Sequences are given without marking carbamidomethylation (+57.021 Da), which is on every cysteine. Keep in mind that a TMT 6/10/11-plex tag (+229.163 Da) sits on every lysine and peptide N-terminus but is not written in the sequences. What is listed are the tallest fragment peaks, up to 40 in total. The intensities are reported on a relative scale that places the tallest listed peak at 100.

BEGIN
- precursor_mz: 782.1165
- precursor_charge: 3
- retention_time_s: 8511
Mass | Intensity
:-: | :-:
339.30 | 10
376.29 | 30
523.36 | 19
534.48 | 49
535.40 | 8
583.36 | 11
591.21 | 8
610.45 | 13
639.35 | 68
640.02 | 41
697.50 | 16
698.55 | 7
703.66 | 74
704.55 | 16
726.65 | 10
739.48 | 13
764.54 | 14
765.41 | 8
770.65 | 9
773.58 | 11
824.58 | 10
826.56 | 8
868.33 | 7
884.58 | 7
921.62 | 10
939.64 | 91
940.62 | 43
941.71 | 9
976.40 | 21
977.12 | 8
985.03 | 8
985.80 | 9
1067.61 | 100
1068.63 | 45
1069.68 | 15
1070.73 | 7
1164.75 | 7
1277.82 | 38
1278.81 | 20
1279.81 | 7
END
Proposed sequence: EALPVSLPQIPCLSSFK
Certainty: near certain, 99%
Mods: only the fixed ones; Calculated mass: 2343.3278 Da; Precursor mass error: -0.0 ppm; Intensity explained: 76%
Marked peaks: 376.29 = y(1), 523.36 = y(2), 534.48 = y(7) 2+, 591.21 = y(8) 2+, 610.45 = y(3), 639.35 = b(10) 2+, 697.50 = y(4), 698.55 = y(4) isotope, 703.66 = y(10) 2+, 739.48 = b(5), 824.58 = b(13) 2+, 826.56 = b(6), 868.33 = b(14) 2+, 921.62 = b(7)-H2O, 939.64 = b(7), 940.62 = b(7) isotope, 985.03 = b(16) 2+, 1067.61 = y(7), 1068.63 = y(7) isotope, 1164.75 = b(9), 1277.82 = b(10), 1278.81 = b(10) isotope

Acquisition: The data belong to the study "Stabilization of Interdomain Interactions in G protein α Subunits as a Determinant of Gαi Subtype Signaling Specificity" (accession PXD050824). The sample analysed here came from Homo sapiens. On-bead tryptic digestion of proximity-labeled proteins, TMT 11-plex labeling, high-pH reversed-phase fractionation into eight fractions; nanoLC C18 50 cm, Orbitrap Fusion with multinotch SPS-MS3 quantitation. Proteins were digested with trypsin. Instrument = Orbitrap Fusion; fragmentation = CID. MS2 resolution: low (0.5 m/z tolerance).